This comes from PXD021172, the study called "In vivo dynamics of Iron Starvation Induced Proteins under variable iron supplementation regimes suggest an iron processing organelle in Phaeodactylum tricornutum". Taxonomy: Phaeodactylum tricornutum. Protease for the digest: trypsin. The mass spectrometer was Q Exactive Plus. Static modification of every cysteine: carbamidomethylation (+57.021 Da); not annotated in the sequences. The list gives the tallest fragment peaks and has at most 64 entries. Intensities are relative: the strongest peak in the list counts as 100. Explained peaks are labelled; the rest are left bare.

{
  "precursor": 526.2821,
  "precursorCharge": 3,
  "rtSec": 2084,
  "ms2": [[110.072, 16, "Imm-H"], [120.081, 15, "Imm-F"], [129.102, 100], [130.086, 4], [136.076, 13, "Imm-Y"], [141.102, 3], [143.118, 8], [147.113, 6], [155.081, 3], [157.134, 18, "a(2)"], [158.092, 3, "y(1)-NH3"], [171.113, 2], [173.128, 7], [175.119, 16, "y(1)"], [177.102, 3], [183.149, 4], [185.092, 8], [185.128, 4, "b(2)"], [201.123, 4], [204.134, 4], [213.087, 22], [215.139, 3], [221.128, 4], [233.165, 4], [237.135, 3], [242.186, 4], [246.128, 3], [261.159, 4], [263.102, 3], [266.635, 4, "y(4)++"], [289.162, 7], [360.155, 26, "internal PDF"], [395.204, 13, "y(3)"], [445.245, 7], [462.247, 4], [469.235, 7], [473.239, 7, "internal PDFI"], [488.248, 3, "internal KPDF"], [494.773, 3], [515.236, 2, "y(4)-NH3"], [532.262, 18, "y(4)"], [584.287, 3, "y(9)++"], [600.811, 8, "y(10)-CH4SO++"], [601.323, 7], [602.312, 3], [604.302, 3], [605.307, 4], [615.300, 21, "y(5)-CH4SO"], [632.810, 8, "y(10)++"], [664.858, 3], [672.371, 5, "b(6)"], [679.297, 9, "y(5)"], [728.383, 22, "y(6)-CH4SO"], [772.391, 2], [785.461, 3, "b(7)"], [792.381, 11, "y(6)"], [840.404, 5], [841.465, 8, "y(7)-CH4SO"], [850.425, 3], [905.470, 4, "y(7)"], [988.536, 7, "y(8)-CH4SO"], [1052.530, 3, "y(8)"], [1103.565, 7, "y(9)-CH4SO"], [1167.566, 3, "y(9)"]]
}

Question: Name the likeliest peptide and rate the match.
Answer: {"ALKPDFIIM[+15.9949]HGYR": "99%"}